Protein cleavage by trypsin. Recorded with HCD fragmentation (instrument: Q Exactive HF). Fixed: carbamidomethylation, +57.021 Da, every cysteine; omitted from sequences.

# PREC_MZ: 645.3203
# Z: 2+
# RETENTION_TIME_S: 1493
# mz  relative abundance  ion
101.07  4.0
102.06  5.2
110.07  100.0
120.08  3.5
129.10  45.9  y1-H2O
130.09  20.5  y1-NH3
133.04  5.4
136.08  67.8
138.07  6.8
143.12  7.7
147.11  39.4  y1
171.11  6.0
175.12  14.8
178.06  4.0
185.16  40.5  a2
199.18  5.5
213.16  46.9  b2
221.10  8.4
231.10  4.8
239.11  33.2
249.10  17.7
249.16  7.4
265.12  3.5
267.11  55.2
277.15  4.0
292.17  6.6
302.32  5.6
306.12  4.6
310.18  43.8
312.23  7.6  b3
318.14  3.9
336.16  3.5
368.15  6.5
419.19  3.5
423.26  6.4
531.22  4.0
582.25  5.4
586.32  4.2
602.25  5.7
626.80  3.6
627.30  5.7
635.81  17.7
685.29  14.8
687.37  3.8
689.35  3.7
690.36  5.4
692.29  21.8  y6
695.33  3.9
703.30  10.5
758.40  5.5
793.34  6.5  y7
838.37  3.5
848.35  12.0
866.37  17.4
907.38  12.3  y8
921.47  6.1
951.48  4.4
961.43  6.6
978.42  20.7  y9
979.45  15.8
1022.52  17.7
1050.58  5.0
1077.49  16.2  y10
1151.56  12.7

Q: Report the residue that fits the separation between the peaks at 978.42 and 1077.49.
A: It works out to 99.07, which fits valine (V) (residue mass 99.07).

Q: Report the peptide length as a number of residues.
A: It contains 12 residues.

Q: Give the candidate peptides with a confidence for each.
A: VLVANTPMDSDK
Conf.: fairly high, 90%
Next best: -
Likely interfering peptide: HETYATYIYK/2 at m/z 644.81, with 267.11 [b2]; 310.18 [y2]; 368.15 [b3]; 423.26 [y3]; 531.22 [b4]; 586.32 [y4]; 687.37 [y5]; 703.30 [b6]; 866.37 [b7]; 921.47 [y7]; 979.45 [b8]; 1022.52 [y8]; 1151.56 [y9]